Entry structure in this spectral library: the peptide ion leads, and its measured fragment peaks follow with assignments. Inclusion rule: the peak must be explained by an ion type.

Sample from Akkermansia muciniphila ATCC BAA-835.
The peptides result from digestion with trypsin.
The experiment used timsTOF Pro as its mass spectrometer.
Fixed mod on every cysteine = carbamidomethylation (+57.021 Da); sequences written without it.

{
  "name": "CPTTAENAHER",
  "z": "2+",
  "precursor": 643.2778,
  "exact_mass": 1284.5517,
  "ions": [[359.137, 2, "b3"], [371.192, 1, "int PTTA"], [441.221, 2, "y3"], [442.173, 2, "b4-18"], [460.184, 1, "b4"], [464.216, 2, "y8(2+)"], [514.733, 3, "y9(2+)"], [531.226, 1, "b5"], [563.265, 4, "y10(2+)"], [626.297, 4, "y5"], [634.272, 16, "p-18(2+)"], [755.346, 2, "y6"], [826.375, 6, "y7"], [927.421, 8, "y8"], [1010.455, 5, "y9-18"], [1028.469, 6, "y9"], [1285.553, 100, "p"]]
}
Match confidence: 90%

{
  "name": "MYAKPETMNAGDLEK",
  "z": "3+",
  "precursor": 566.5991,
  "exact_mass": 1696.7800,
  "ions": [[267.117, 27, "a2"], [389.239, 8, "y3"], [468.203, 8, "b8-17(2+)"], [560.924, 8, "p-17(3+)"], [561.289, 23, "y5"], [593.767, 8, "y11-18(2+)"], [632.324, 40, "y6"], [658.317, 10, "y12-17(2+)"], [666.832, 11, "y12(2+)"], [702.340, 76, "y13(2+)"], [746.363, 93, "y7"], [821.384, 19, "b7"], [952.424, 8, "b8"], [978.459, 13, "y9"], [1204.548, 67, "y11"], [1548.720, 35, "y14-18"], [1566.740, 100, "y14"]]
}
Match confidence: 99%